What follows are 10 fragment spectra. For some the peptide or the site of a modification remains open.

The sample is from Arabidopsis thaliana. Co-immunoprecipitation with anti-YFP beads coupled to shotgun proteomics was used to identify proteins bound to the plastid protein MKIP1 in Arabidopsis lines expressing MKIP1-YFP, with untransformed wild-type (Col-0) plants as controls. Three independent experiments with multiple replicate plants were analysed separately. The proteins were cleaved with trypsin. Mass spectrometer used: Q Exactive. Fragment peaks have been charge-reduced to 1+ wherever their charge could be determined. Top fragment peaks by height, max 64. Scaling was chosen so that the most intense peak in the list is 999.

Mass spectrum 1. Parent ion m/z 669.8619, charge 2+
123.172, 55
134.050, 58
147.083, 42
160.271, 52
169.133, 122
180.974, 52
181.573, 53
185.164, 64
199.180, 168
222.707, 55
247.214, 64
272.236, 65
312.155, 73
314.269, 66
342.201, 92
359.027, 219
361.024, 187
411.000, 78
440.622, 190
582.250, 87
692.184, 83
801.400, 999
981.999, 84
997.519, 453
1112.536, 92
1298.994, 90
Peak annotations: y7 = 801.400 | y9 = 997.519 | y10 = 1112.536 | b3 = 342.201 | a2 = 199.180 | int DPV = 312.155
Best hit: LLDPVPLDEEAK
Conf.: high
Next best: none found

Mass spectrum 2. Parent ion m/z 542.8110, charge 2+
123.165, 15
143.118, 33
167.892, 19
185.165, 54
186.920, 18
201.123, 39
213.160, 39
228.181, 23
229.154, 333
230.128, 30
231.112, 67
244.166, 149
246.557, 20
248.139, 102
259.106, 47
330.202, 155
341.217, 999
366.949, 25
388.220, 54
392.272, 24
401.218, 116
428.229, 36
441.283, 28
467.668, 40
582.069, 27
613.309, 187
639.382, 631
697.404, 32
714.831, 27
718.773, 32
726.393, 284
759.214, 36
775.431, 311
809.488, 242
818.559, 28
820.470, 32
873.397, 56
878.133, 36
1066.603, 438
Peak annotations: y2 = 244.166 | y3 = 341.217 | y7 = 639.382 | y9 = 809.488 | b2-NH3 = 259.106 | b4-H2O = 428.229 | b7-H2O = 613.309 | b8-H2O = 726.393 | a2 = 248.139
Best hit: QFGIGGALPPK
Conf.: high
Next best: none found

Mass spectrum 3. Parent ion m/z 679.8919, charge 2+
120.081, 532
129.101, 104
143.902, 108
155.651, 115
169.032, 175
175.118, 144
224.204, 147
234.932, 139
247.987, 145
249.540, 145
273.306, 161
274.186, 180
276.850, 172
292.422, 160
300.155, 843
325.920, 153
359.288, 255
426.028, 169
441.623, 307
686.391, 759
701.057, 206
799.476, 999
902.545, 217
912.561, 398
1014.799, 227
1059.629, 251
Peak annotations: y1 = 175.118 | y6 = 686.391 | y7 = 799.476 | y8 = 912.561 | y9 = 1059.629 | b3 = 300.155 | imm. F = 120.081
Best hit: ADIFLLQNGVLR
Conf.: high
Next best: none found

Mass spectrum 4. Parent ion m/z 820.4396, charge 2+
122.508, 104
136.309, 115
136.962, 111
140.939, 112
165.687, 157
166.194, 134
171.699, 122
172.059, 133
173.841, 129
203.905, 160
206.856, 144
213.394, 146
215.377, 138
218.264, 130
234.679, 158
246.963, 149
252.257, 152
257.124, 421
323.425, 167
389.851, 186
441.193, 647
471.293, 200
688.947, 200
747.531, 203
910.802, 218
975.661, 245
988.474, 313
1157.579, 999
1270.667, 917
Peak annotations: y10 = 1157.579 | y11 = 1270.667 | b3 = 257.124
Best hit: AANILGLTFTEAYQK
Conf.: low
Next best: none found

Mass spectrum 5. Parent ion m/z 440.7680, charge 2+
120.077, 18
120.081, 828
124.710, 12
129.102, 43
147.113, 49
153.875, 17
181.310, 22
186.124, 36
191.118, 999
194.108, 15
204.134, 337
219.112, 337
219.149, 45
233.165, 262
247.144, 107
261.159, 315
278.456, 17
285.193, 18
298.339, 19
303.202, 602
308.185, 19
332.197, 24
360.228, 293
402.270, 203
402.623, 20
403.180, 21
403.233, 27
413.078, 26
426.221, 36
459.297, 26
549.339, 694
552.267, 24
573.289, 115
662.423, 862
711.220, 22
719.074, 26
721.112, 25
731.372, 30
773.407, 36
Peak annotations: y1 = 147.113 | y2 = 204.134 | y3 = 303.202 | y4 = 402.270 | y5 = 549.339 | y6 = 662.423 | b2 = 219.112 | b3 = 332.197 | y1-H2O = 129.102 | y2-H2O = 186.124 | y3-H2O = 285.193 | a2 = 191.118 | int FV-CO = 219.149 | int FI-CO = 233.165 | int FV = 247.144 | int FI = 261.159 | int IFV = 360.228 | int FVVG = 403.233 | int IFVV = 459.297 | imm. F = 120.081
Best hit: AFIFVVGK
Conf.: very high
Next best: none found

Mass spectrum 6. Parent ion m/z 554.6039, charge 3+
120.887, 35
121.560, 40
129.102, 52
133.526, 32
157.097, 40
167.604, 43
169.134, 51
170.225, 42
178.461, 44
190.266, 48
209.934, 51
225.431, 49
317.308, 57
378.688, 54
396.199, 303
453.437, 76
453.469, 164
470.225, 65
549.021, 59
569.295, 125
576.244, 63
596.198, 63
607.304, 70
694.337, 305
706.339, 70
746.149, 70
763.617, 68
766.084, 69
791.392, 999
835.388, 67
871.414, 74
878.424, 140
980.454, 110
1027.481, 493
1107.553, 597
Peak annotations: y5 = 607.304 | y6 = 694.337 | y7 = 791.392 | y7++ = 396.199 | y8 = 878.424 | b4 = 470.225 | b5 = 569.295 | b8 = 871.414
Best hit: KEDPVSQSPSTTTER
Conf.: high
Next best: none found

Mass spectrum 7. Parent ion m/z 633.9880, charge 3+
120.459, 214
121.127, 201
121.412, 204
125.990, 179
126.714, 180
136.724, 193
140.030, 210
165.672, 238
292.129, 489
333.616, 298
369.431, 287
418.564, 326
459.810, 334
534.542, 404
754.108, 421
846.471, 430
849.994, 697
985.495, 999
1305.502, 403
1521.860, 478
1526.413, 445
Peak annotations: y8 = 985.495 | b2 = 292.129
Best hit: YQIGPDQIEALYQYAK
Conf.: low
Next best: none found

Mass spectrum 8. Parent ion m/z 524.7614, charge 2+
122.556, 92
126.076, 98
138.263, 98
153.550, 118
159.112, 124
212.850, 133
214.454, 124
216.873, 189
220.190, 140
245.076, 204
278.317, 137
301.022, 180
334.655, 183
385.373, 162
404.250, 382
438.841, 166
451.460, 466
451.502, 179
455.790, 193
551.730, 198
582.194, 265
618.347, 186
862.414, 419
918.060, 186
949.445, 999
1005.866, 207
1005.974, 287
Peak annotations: y4 = 404.250 | y6 = 618.347 | y8 = 862.414 | y9 = 949.445 | a2 = 159.112
Best hit: VSDEVDGSLK
Conf.: high
Next best: none found

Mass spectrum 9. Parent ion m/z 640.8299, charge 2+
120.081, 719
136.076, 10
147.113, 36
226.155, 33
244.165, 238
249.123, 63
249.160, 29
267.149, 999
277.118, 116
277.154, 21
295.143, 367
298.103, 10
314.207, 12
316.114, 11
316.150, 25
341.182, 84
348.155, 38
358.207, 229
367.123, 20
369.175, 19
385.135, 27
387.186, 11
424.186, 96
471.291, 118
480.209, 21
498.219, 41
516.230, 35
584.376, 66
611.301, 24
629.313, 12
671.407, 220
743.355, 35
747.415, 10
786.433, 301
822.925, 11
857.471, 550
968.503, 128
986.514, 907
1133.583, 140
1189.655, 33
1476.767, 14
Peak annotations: y1 = 147.113 | y2 = 244.165 | y3 = 358.207 | y4 = 471.291 | y5 = 584.376 | y6 = 671.407 | y7 = 786.433 | y8 = 857.471 | y9 = 986.514 | y10 = 1133.583 | b2 = 295.143 | b3 = 424.186 | y2-H2O = 226.155 | y3-NH3 = 341.182 | y9-H2O = 968.503 | a2 = 267.149 | int FE-CO = 249.123 | int FE = 277.118 | int EAD-H2O = 298.103 | int SLL = 314.207 | int EAD = 316.114 | int DSL = 316.150 | int FEA = 348.155 | int ADSL = 387.186 | imm. F = 120.081
Best hit: FFEADSLLNPK
Conf.: very high
Next best: none found

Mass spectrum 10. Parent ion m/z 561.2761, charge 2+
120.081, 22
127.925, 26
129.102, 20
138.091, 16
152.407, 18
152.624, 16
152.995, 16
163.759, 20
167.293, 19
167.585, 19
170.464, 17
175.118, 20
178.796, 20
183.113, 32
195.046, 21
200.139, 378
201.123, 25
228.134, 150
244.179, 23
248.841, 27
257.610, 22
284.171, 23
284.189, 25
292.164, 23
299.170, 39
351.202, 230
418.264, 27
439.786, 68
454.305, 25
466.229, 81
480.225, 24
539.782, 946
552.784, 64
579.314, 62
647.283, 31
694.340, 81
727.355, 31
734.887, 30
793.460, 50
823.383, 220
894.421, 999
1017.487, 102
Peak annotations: y3 = 351.202 | y4 = 466.229 | y5 = 579.314 | y6 = 694.340 | y7 = 823.383 | y8 = 894.421 | b2 = 228.134 | b3 = 299.170 | y1-H2O = 129.102 | a2 = 200.139 | imm. F = 120.081
Best hit: NLAEDIDFGK
Conf.: very high
Next best: none found